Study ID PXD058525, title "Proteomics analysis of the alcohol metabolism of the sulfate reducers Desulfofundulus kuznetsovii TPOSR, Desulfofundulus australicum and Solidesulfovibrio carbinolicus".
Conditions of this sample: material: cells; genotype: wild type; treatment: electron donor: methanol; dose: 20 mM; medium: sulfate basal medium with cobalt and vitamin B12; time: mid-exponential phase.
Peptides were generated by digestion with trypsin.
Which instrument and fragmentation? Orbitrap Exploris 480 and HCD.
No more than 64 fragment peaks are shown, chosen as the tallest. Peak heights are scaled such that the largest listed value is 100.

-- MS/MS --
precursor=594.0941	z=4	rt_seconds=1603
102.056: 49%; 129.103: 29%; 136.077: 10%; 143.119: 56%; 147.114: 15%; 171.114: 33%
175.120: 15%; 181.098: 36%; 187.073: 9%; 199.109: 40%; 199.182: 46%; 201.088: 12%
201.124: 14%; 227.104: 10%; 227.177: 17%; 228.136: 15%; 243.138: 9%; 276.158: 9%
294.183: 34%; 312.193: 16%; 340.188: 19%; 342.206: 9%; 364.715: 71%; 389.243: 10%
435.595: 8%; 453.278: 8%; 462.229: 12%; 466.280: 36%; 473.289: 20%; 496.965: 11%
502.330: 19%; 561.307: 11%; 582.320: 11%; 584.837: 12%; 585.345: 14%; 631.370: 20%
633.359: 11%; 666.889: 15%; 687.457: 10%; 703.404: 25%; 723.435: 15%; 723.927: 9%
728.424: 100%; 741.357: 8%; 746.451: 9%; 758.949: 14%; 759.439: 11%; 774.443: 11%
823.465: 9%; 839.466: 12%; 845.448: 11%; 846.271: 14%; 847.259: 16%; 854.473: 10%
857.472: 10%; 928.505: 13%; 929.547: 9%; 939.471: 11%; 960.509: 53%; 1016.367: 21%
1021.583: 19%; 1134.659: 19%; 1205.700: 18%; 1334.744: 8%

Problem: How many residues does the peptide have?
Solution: Its length is 22 residues.

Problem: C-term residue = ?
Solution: Lysine, K.

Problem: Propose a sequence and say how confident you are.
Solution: PTIPVKDEPKGVALAEPELIEK
How sure: 99%
Other contenders: nothing close

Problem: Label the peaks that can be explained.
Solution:
y6 728.424
y6++ 364.715
b9-NH3 960.509
imm E 102.056
internal LI-CO 199.182
b2 199.109
y13+++ 466.280
b2-H2O 181.098
b3-H2O 294.183
a2 171.114
y1-H2O 129.103
y5 631.370
internal PEL 340.188
y4 502.330
internal LI 227.177
b3 312.193
y1 147.114
b14++ 723.435
b13++ 666.889
internal GVA 228.136
b15++ 758.949
y8 928.505
y7-H2O 839.466
internal AE 201.088
y21+++ 759.439
internal PELIE 582.320
internal EP 227.104
y3 389.243
y7 857.472
internal EL 243.138
y2 276.158
b16++ 823.465
internal PELI 453.278

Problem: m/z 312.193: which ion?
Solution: The ion at m/z 312.193 is b3, corresponding to the first 3 residues (PTI), charge 1+.

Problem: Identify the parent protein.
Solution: Adenylyl-sulfate reductase subunit alpha (aprA, A0A4P6HRV0, Solidesulfovibrio carbinolicus), residues 2 to 23.